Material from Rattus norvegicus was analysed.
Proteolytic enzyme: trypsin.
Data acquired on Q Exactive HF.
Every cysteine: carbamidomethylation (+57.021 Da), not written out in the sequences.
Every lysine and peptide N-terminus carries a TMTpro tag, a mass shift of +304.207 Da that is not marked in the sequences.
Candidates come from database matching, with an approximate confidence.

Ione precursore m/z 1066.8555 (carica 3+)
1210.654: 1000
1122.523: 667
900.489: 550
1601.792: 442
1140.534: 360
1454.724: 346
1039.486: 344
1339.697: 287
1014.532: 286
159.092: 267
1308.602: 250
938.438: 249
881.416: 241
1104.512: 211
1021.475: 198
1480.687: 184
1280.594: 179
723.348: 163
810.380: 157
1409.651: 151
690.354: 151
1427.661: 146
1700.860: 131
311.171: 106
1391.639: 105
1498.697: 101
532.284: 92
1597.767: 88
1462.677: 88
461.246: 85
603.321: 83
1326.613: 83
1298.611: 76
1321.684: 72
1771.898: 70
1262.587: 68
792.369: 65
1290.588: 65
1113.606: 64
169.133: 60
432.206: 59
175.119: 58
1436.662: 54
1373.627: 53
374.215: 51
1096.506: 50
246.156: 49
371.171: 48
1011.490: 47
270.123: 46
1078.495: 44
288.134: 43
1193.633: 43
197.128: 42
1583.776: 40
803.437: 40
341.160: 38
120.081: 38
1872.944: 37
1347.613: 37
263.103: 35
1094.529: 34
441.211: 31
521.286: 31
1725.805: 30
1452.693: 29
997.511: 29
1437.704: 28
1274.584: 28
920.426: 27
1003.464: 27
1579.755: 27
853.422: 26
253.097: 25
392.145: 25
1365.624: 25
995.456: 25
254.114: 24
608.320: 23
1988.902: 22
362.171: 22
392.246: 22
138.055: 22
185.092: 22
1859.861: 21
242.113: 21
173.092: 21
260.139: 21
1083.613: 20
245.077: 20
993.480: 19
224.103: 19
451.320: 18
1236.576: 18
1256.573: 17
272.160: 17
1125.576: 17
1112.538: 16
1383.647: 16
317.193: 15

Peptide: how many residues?
The peptide has 29 residues.

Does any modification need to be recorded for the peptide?
No, nothing to report.

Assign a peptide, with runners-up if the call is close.
SESDSAGTTWTAVFDEPVNPLSAASGAAR
Estimated probability: 0.99

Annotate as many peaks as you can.
120.081 is imm(F) | 159.092 is imm(W) | 169.133 is int PV-28 | 173.092 is int TA | 175.119 is y1 | 197.128 is int PV | 245.077 is int DE | 246.156 is y2 | 260.139 is int TW-28 | 263.103 is int FD | 270.123 is int TW-18 | 272.160 is int TAV | 288.134 is int TW | 311.171 is int PVN | 317.193 is y3 | 362.171 is int VFD | 374.215 is y4 | 392.145 is int FDE | 392.246 is b1 | 461.246 is y5 | 521.286 is b2 | 532.284 is y6 | 603.321 is y7 | 608.320 is b3 | 690.354 is y8 | 723.348 is b4 | 792.369 is b5-18 | 803.437 is y9 | 810.380 is b5 | 853.422 is a6 | 881.416 is b6 | 900.489 is y10 | 920.426 is b7-18 | 938.438 is b7 | 997.511 is y11-17 | 1011.490 is a8 | 1014.532 is y11 | 1021.475 is b8-18 | 1039.486 is b8 | 1112.538 is a9 | 1113.606 is y12 | 1122.523 is b9-18 | 1140.534 is b9 | 1193.633 is y13-17 | 1210.654 is y13 | 1298.611 is a10 | 1308.602 is b10-18 | 1321.684 is y14-18 | 1326.613 is b10 | 1339.697 is y14 | 1409.651 is b11-18 | 1427.661 is b11 | 1437.704 is y15-17 | 1454.724 is y15 | 1480.687 is b12-18 | 1498.697 is b12 | 1579.755 is b13-18 | 1583.776 is y16-18 | 1597.767 is b13 | 1601.792 is y16 | 1700.860 is y17 | 1771.898 is y18 | 1859.861 is b15 | 1872.944 is y19 | 1988.902 is b16

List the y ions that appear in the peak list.
y1, y2, y3, y4, y5, y6, y7, y8, y9, y10, y11, y12, y13, y14, y15, y16, y17, y18 and y19.